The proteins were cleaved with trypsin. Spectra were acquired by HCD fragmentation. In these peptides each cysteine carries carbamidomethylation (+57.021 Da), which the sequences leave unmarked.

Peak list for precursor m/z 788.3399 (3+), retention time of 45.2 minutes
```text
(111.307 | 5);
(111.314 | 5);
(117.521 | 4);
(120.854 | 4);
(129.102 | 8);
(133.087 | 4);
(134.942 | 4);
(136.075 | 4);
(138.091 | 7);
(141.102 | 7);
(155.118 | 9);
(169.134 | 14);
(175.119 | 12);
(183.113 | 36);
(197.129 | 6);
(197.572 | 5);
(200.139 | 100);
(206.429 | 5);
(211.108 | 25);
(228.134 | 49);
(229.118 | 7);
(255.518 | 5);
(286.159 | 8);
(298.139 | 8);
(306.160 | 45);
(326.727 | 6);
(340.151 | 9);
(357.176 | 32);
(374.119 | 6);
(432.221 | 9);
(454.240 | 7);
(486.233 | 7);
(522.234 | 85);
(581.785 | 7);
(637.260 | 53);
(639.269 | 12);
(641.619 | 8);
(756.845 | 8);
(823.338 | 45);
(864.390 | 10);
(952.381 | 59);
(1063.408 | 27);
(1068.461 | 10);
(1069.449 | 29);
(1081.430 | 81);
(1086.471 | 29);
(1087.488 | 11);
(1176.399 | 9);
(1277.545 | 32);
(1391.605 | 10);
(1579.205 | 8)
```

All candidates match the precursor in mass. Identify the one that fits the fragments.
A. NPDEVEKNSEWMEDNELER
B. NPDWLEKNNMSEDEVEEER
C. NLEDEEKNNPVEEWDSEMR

C fits best.

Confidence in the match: high
Interpreted peaks: int PV-CO at 169.134, y1+ at 175.119, int PV at 197.129, a2+ at 200.139, b2-NH3+ at 211.108, b2+ at 228.134, int VE at 229.118, y2+ at 306.160, b3-NH3+ at 340.151, b3+ at 357.176, int EDE at 374.119, int KNNP at 454.240, int EKNN at 486.233, y4+ at 522.234, y5+ at 637.260, y6+ at 823.338, y7+ at 952.381, y8-H2O+ at 1063.408, b9-NH3+ at 1069.449, y8+ at 1081.430, b9+ at 1086.471, y10+ at 1277.545